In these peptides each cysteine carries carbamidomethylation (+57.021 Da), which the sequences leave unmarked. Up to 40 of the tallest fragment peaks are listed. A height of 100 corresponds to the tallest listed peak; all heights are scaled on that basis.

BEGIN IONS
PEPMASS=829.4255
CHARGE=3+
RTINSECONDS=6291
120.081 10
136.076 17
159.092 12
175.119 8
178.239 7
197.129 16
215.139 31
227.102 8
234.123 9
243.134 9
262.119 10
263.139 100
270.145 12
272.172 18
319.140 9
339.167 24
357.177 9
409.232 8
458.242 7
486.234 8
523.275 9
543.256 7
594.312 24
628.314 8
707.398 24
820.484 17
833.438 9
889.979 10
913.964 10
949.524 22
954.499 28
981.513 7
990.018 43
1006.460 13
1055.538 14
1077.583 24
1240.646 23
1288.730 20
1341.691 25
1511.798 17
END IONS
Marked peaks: 120.081 (F immonium), 136.076 (Y immonium), 159.092 (W immonium), 175.119 (y1), 215.139 (a2), 234.123 (NF-CO internal), 243.134 (b2), 262.119 (NF internal), 272.172 (y2), 319.140 (NFG internal), 339.167 (b3-H2O), 357.177 (b3), 409.232 (y3), 486.234 (b4-H2O), 523.275 (y4), 543.256 (b5-H2O), 594.312 (y5), 707.398 (y6), 820.484 (y7), 913.964 (y15(2+)), 949.524 (y8), 954.499 (y16-H2O(2+)), 1077.583 (y9), 1240.646 (y10), 1341.691 (y11), 1511.798 (y13)
Peptide: EINFGVWEGLTYQEIIANHPR
Probability correct: 90%
Next best: -
Formula: C114H168N30O33 | Precursor mass error: +6.3 ppm | Backbone bonds with an ion: 15 of 20 | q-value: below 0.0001 | Neutral mass: 2485.255 Da | Stretches of unproven order: E1-I2, F4-V6, W7-E8, G9-L10

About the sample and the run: Organism: Moorella thermoacetica ATCC 39073. Conditions of this sample: strain: ATCC 39073. Digestion was done with trypsin. Peptides were fragmented with HCD and the spectra were recorded on Orbitrap Fusion Lumos.